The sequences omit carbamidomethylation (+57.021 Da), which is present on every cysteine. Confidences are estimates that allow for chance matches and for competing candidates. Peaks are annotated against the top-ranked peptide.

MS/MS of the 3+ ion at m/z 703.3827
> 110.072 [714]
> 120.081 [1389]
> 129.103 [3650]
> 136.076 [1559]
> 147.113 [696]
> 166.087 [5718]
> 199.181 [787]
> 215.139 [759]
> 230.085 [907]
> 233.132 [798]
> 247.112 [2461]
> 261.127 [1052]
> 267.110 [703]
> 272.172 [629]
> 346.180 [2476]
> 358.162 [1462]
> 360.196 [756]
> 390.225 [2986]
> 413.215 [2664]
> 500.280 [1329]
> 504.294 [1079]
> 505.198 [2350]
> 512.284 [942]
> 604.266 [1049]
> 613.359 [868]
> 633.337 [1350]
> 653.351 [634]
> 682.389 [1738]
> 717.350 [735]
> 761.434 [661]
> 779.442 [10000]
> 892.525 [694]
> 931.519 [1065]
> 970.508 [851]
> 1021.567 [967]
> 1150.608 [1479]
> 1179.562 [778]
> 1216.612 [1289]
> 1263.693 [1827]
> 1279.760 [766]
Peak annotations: 110.072 immonium H; 129.103 y1-H2O; 147.113 y1; 233.132 int. M[Oxidation]L-CO; 247.112 b2; 261.127 int. M[Oxidation]L; 267.110 int. HE; 358.162 int. LED; 360.196 b3; 390.225 y7 2+; 413.215 y3; 504.294 int. PGIVH; 505.198 int. M[Oxidation]LED; 512.284 y4; 604.266 b5; 633.337 int. PGIVHE; 653.351 b6-CH4SO; 682.389 y6; 717.350 b6; 761.434 y7-H2O; 779.442 y7; 892.525 y8; 931.519 y16 2+; 1021.567 y9; 1150.608 y10; 1216.612 b10; 1263.693 y11
ID: VM[Oxidation]LEDIKLEEIPGIVHEK
Estimated confidence: near certain, 99%
Mods: oxidation on M2; Elemental formula: C94H158N22O30S; Theoretical neutral mass: 2107.1235 Da; Precursor mass error: +1.3 ppm; Cleavages seen: 13 of 17; Order not shown by the fragments: V1-M2, E4-D5, G13-I14, H16-E17

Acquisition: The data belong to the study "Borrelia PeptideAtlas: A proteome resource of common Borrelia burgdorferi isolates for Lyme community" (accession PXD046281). Organism: Borreliella burgdorferi. Cultured spirochetes; membrane proteins enriched by surface biotinylation, total proteome fractionated by high pH reversed-phase chromatography; tryptic digests analysed by LC-MS/MS (Q Exactive and other instruments). The sample: run type: fraction series; strain: B31-5A4; extract: total proteome, high pH reversed-phase fractionation; fraction: fraction 4.